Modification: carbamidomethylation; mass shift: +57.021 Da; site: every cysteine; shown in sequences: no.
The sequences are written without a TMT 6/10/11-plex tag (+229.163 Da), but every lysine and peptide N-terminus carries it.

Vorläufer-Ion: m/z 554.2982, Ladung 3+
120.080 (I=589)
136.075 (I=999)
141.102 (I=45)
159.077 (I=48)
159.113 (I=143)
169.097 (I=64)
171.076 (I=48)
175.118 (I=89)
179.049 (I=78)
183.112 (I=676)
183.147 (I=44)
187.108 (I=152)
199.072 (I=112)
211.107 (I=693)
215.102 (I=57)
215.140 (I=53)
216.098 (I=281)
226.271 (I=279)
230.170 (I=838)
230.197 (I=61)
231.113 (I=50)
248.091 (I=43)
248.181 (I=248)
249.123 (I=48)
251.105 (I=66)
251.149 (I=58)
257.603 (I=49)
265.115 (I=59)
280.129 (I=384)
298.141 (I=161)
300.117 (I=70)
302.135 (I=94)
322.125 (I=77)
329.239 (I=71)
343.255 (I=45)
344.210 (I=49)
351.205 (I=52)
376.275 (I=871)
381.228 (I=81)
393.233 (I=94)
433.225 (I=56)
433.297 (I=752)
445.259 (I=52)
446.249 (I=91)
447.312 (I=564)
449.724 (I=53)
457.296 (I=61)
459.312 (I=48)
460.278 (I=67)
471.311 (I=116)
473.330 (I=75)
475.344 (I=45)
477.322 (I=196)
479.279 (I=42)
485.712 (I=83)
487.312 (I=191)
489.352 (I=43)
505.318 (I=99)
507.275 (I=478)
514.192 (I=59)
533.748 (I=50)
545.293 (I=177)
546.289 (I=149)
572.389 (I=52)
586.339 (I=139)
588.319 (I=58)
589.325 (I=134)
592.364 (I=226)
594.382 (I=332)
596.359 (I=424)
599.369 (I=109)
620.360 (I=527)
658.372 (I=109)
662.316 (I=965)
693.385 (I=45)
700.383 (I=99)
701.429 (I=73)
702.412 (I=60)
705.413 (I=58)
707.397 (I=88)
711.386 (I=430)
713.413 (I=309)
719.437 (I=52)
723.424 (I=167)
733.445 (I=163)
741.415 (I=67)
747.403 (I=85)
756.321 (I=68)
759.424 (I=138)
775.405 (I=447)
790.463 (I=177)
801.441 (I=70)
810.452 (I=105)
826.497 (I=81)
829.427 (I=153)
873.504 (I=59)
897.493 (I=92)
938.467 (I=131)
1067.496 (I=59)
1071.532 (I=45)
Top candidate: TDTDLYEFAK
Reliability: 0.99
Mods: only the fixed ones; Chemical formula: C70[13C]8H119N13[15N]2O24; Intensity explained: 34%; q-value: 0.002; Organism: Homo sapiens
Annotated peaks: 136.075 imm(Y) | 662.316 b4 | 376.275 y1 | 230.170 whole tag | 120.080 imm(F) | 447.312 y2 | 775.405 b5 | 594.382 y3 | 723.424 y4 | 938.467 b6 | 446.249 b2 | 747.403 a5 | 705.413 y4-H2O

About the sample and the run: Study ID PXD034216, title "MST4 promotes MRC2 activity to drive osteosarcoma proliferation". Sampled organism(s): Homo sapiens. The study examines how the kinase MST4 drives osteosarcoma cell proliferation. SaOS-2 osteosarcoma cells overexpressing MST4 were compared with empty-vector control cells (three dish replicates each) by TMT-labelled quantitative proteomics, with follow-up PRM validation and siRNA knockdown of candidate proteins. Recorded for this sample: strain: SaOS-2; material: osteosarcoma cells; tmt mix: MST4 overexpression and empty vector control, three replicates each. Digestion of the proteins employed trypsin. The measurements used Orbitrap Fusion as the mass spectrometer and HCD for fragmentation.